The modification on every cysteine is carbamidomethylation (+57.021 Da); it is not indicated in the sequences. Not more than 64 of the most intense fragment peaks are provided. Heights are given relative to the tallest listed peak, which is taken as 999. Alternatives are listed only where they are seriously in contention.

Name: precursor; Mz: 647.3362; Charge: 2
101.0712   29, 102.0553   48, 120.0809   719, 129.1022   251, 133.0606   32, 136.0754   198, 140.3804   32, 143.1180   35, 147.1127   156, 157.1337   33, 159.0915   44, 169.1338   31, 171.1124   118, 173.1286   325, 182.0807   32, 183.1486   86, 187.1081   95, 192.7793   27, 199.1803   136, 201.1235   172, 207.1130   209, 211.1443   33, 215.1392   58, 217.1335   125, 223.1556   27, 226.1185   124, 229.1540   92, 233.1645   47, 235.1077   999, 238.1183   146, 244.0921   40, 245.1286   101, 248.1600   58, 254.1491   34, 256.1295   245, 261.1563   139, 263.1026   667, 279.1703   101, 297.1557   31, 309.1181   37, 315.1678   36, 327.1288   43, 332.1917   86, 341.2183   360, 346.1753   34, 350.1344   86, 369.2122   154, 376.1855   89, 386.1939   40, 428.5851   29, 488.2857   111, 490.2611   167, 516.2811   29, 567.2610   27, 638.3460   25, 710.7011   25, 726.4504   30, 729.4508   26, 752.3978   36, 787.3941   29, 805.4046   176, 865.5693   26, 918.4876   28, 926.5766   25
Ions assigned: 120.0809 imm F; 129.1022 y1-H2O+; 147.1127 y1+; 173.1286 int. IS-CO; 201.1235 int. IS; 235.1077 a2+; 261.1563 y2+; 263.1026 b2+; 315.1678 y3-NH3+; 332.1917 y3+; 376.1855 b3+; 490.2611 y5+; 787.3941 y8-H2O+; 805.4046 y8+; 918.4876 y9+
Sequence: DFLISLDGTANK (50%); DFLLSLDGTANK (50%)
The sequence fits with Ile and with Leu.
Neutral mass: 1292.658 Da

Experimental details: Sample: Saccharomyces cerevisiae. Sample details: medium: YPD. Cleaved with trypsin. The instrument used was Q Exactive HF.